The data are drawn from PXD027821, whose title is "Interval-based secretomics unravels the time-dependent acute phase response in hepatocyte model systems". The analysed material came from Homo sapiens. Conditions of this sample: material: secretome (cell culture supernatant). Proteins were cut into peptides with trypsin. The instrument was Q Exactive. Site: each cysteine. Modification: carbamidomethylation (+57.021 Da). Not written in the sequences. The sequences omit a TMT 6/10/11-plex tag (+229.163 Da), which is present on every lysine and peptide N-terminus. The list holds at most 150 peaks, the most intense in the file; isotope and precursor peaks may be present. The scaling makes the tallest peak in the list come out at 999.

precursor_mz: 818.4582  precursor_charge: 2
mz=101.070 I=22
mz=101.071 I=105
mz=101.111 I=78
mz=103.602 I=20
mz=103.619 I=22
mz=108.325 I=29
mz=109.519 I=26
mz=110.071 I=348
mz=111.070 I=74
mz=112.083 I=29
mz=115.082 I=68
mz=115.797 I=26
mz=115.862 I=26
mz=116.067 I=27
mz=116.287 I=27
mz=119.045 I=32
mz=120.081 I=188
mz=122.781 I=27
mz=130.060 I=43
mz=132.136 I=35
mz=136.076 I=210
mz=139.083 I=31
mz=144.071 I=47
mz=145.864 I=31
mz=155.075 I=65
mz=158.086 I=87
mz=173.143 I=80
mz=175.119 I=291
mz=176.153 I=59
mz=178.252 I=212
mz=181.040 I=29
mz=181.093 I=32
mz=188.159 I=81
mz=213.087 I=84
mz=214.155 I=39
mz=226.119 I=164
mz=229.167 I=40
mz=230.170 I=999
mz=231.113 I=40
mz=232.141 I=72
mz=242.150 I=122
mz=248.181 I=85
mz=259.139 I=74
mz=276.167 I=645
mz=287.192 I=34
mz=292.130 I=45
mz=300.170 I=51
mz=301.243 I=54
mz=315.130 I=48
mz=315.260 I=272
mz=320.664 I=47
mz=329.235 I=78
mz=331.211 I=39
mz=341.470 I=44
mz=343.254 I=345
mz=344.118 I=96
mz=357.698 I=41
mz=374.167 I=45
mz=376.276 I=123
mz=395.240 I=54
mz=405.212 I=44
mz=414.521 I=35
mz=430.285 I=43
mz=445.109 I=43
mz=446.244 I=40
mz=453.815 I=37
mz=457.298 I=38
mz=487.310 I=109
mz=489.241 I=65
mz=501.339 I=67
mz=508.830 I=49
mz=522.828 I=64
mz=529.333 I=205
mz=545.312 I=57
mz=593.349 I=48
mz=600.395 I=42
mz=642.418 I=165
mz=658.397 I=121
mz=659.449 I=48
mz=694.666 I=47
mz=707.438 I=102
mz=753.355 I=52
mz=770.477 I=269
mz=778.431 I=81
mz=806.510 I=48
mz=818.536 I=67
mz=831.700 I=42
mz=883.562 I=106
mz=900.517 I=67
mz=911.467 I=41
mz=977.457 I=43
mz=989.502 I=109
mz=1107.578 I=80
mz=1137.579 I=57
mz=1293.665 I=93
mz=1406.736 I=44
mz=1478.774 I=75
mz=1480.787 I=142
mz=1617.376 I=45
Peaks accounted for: intact tag (230.170), y2 (276.167), b1 (343.254), y1 (175.119), a1 (315.260), b4 (770.477), immonium Y (136.076), b2 (529.333), b3 (642.418), b5 (883.562), immonium Q (101.071), y10 (1293.665), y9 (1107.578), y2-17 (259.139), a2 (501.339), y8-17^2+ (489.241), y6 (753.355), internal QAD (315.130), y3-17 (374.167), internal QLY (405.212)
Possible identities:
1. LWLQLYQADTR (99%)
Precursor mass error: +2.1 ppm; Matched intensity: 45%; Bonds covered: 7 of 10; From protein: NFX1-type zinc finger-containing protein 1 (ZNFX1, Q9P2E3); Species: Homo sapiens; Residues the ladder does not order: Y6-D9